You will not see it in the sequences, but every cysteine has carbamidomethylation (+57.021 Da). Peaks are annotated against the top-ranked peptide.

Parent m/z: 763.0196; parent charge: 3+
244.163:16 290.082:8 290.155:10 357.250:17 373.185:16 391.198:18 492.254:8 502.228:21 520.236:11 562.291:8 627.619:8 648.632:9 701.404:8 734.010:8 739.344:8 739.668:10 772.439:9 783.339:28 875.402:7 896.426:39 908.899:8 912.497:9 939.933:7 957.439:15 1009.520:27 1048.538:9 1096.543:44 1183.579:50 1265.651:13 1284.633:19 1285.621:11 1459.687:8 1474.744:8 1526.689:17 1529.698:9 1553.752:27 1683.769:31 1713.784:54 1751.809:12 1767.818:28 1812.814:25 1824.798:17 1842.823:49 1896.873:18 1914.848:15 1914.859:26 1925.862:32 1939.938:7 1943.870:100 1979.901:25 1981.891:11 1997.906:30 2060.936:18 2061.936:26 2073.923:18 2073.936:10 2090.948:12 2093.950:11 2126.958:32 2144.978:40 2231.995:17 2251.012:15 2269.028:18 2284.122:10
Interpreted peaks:
- y2, 244.163
- y3, 357.250
- y6, 701.404
- y7, 772.439
- y14, 1767.818
- y15, 1896.873
- y16, 1997.906
- y17, 2144.978
- y18^3+, 739.344
- b3, 290.155
- b4, 391.198
- b5, 520.236
- y14-18^2+, 875.402
- y15-18^2+, 939.933
- y16-18, 1979.901
- y17-18, 2126.958
- b4-18, 373.185
- b5-18, 502.228
Putative IDs:
  AAFTECCQAADK[Hex]AACLLPK: 30%
  another sequence or form: 70%
Neutral mass: 2286.037 Da

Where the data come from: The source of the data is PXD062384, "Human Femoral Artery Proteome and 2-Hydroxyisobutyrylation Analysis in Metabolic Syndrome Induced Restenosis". In terms of species, the sample is from Homo sapiens. Enzyme: trypsin. Instrument used: timsTOF Pro. The software merged each recognised isotope cluster into one peak at charge 1.